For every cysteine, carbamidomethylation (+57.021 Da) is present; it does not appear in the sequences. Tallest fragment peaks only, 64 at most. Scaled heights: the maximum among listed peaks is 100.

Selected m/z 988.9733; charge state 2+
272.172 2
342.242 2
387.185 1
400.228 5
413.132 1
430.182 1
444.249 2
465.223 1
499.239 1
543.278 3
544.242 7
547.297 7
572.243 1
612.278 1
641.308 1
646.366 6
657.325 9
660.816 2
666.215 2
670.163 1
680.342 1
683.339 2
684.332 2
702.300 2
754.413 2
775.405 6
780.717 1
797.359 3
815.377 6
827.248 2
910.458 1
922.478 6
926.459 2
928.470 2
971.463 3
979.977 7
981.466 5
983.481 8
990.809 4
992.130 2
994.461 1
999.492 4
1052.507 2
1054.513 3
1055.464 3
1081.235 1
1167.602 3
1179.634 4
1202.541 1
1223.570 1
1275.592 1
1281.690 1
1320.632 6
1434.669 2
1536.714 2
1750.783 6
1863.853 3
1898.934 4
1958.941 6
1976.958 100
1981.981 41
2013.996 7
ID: ILNSDNPDGEFEVFQPR, probability 0.99
Mods: none
Elemental formula: C87H129N23O30
Calculated monoisotopic mass: 1975.9276 Da
Matched intensity: 23%
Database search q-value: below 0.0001
Residues the ladder does not order: N3-D5, D8-E10, P16-R17
Interpreted peaks: 272.172: y2, 400.228: y3, 543.278: b5, 547.297: y4, 612.278: y10++, 646.366: y5, 657.325: b6, 660.816: y11++, 775.405: y6, 922.478: y7, 979.977: precursor-H2O++, 1055.464: b10, 1202.541: b11, 1223.570: y10, 1320.632: y11, 1434.669: y12, 1750.783: y15, 1863.853: y16

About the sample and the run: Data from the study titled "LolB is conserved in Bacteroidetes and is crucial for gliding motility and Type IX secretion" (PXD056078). The specimen is from Flavobacterium johnsoniae. Digestion enzyme: trypsin. The mass spectrometer used for acquisition was timsTOF Pro.